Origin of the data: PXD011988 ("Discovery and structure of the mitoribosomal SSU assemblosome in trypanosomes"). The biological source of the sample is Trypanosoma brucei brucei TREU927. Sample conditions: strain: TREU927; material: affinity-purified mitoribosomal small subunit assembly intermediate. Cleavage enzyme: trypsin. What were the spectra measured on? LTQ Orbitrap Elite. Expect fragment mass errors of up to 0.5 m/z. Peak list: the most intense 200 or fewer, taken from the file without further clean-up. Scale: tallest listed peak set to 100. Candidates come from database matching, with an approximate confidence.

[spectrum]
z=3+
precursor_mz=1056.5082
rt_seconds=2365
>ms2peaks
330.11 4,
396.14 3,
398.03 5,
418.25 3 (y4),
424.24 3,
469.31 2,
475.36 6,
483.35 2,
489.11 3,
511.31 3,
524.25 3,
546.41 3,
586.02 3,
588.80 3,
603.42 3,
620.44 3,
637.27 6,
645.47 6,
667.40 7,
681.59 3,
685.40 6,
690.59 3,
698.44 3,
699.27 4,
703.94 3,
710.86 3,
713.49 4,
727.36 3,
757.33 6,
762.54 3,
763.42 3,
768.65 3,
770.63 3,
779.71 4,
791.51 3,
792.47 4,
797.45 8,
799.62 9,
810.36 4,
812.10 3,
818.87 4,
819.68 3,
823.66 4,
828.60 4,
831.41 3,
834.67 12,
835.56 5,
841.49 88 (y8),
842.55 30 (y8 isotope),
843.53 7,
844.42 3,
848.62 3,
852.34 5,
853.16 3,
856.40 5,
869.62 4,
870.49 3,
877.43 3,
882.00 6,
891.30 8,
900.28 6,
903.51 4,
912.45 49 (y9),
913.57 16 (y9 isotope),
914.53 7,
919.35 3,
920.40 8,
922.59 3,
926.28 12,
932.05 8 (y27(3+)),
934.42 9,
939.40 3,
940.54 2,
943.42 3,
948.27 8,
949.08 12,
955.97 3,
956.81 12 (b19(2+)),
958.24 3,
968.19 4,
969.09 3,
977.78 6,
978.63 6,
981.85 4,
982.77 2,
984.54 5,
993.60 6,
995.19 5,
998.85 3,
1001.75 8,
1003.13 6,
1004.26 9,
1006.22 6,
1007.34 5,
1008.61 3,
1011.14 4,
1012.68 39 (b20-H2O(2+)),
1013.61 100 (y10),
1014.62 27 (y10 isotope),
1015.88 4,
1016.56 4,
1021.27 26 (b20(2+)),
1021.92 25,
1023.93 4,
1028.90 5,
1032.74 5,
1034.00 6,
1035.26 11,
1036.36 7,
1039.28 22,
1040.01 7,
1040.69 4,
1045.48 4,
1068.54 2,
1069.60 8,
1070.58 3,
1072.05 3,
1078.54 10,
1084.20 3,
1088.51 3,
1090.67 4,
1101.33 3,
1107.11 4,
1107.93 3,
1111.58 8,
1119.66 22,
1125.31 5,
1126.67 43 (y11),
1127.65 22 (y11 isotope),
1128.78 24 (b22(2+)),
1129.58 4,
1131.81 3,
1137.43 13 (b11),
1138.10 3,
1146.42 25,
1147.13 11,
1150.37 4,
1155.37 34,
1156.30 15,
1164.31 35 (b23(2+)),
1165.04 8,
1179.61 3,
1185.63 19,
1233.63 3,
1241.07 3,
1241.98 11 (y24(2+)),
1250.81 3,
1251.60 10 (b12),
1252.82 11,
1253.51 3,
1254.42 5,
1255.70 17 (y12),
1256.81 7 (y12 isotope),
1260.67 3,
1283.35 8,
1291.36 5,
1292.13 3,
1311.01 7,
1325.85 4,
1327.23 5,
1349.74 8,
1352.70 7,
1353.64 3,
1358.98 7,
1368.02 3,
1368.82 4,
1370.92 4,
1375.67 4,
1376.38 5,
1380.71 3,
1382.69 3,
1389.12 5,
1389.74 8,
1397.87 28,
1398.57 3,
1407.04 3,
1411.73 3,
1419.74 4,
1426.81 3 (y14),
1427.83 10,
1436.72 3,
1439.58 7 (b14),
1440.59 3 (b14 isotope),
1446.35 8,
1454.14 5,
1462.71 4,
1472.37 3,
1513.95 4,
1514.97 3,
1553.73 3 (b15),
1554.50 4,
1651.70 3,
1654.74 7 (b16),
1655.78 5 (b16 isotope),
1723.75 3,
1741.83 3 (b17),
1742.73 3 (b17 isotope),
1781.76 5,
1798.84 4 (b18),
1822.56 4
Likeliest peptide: DSTAPDVLNHSNTSNTSGNEITAPVNLSSPK (prob. 99%)
PTMs: none; Share of listed intensity explained: 39%; Bond coverage: 15 of 30; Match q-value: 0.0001; Protein's organism: Trypanosoma brucei; Precursor neutral mass: 3166.503 Da; Residues whose order the peaks leave open: D1-A4, P5-V7, L8-S11, T13-S14, P24-L27, S28-K31